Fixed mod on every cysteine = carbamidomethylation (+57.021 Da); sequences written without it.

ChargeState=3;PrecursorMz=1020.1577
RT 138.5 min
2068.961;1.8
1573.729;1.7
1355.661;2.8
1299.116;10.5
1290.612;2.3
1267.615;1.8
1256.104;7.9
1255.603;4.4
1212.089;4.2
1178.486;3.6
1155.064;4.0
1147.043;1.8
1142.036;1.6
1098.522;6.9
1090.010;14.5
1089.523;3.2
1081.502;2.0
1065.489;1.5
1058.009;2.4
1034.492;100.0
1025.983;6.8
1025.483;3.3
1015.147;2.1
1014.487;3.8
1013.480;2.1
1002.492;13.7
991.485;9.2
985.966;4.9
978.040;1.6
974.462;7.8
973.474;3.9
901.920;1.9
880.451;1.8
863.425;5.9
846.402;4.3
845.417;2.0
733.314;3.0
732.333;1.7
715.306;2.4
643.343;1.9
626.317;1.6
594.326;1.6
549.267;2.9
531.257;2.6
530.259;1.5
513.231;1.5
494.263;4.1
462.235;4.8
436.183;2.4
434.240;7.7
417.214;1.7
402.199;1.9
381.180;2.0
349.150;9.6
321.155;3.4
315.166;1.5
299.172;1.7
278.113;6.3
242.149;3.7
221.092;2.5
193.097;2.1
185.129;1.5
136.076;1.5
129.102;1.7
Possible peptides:
  GYGALSSNLQPPASLQTGNHSNGPTDLSM[Oxidation]K (0.90)
Modifications: oxidation on M29 | Precursor mass error: +1.7 ppm | Protein: Nucleolar protein 4-like (NOL4L, Q96MY1) | Residues: 342-371 | Species: Homo sapiens | Precursor neutral mass: 3057.451 Da
Annotated peaks: 381.180 (y3 +SM[Oxidation]K), 494.263 (y4 +L), 1065.489 (y10), 901.920 (y17++), 985.966 (y19++ +PA), 1034.492 (y20++ +P), 1098.522 (y21++ +Q), 1155.064 (y22++ +L), 1212.089 (y23++ +N), 1255.603 (y24++ +S), 1299.116 (y25++ +S), 1355.661 (y26++ +L), 221.092 (b2 +GY), 278.113 (b3 +G), 349.150 (b4 +A), 462.235 (b5 +L), 549.267 (b6 +S), 863.425 (b9 +SNL), 991.485 (b10 +Q), 129.102 (y1-H2O), 1002.492 (y20-CH4SO++), 1025.483 (y20-H2O++), 1025.983 (y20-NH3++), 1090.010 (y21-NH3++), 1290.612 (y25-NH3++), 531.257 (b6-H2O), 732.333 (b8-H2O), 733.314 (b8-NH3), 845.417 (b9-H2O), 846.402 (b9-NH3), 973.474 (b10-H2O), 974.462 (b10-NH3), 1089.523 (b22-NH3++), 193.097 (a2), 321.155 (a4), 434.240 (a5), 1014.487 (precursor-NH3+++), 185.129 (int(AL)), 242.149 (int(LQ)), 315.166 (int(SNL)), 402.199 (int(LSSN)), 594.326 (int(PPASLQ)), 136.076 (imm Y), 1256.104 (y24++ iso1)

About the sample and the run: Biological source: Homo sapiens. Recorded for this sample: material: cells; strain: 143B.TK- and its rho0 derivative (mixed); method: SILAC labelling, Q Exactive; silac mix: rho0 cells versus parental 143B.TK- cells. Digestion was done with trypsin. The technique used to fragment the peptides was HCD.